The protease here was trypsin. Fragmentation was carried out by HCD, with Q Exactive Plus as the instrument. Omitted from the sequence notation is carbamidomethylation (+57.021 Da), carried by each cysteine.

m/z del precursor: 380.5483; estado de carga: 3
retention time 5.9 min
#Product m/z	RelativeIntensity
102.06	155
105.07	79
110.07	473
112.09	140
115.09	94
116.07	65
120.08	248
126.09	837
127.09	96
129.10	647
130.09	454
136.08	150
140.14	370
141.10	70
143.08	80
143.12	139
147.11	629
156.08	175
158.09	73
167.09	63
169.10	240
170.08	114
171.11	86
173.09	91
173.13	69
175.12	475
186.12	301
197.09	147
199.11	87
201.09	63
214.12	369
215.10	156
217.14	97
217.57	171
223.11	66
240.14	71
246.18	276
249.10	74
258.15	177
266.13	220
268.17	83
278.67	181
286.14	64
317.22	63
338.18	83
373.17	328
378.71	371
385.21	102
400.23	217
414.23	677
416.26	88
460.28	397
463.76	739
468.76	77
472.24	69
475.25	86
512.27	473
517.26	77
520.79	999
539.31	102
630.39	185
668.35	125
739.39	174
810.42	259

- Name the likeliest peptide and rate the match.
    VNVAAERPQR (confidence 99%)

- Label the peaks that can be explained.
  520.79 = y9++; 463.76 = y8++; 414.23 = y7++; 175.12 = y1; 512.27 = y9-NH3++; 378.71 = y6++; 214.12 = b2; 186.12 = a2; 810.42 = y7-NH3; 400.23 = y3; 278.67 = y4++; 739.39 = y6-NH3; 102.06 = Imm-E; 197.09 = b2-NH3; 112.09 = Imm-R-NH3; 668.35 = y5-NH3; 539.31 = y4-NH3; 158.09 = y1-NH3

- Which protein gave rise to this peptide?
  Ribonucleoprotein, chloroplastic (ROC3_0, A0A3L6EYN3), residues 304 to 313; it is shared, with other genes numbering 5.

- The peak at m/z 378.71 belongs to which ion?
  That's y6++ at m/z 378.71, in other words the last 6 residues (AERPQR), charge 2+.